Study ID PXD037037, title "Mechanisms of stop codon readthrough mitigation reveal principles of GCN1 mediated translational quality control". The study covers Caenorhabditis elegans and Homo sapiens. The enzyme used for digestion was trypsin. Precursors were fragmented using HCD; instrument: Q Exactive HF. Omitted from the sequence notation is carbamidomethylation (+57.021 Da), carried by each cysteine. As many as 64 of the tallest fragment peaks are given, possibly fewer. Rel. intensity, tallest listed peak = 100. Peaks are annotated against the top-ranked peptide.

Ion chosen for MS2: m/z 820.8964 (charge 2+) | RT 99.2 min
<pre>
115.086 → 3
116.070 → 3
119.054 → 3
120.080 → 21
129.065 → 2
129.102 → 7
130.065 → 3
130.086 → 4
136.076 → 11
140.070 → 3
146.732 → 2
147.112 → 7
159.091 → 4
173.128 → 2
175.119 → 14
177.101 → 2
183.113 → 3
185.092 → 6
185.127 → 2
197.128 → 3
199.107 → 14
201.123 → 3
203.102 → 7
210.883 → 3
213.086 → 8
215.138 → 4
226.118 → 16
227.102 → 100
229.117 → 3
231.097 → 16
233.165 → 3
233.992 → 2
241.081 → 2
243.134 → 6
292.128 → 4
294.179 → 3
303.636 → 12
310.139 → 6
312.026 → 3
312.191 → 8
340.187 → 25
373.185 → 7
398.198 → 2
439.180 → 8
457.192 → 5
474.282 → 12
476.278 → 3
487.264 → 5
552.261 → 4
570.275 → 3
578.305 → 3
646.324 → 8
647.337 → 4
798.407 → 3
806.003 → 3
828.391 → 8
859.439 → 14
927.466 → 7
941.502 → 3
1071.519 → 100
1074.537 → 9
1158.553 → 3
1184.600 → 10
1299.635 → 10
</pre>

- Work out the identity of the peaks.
  175.119 → y1
474.282 → y3
646.324 → y5
859.439 → y7
1071.519 → y9
1184.600 → y10
231.097 → b2
457.192 → b4
570.275 → b5
213.086 → b2-H2O
310.139 → b3-H2O
439.180 → b4-H2O
552.261 → b5-H2O
203.102 → a2
340.187 → internal PEI
159.091 → W immonium

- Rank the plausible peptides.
  - ETPEIPDNVGDWLR (confidence 0.99)

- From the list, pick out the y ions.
  y1, y3, y5, y7, y9 and y10.

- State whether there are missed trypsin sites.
  None present.

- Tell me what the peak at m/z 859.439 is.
  m/z 859.439 = y7; the last 7 residues (NVGDWLR), charge 1+.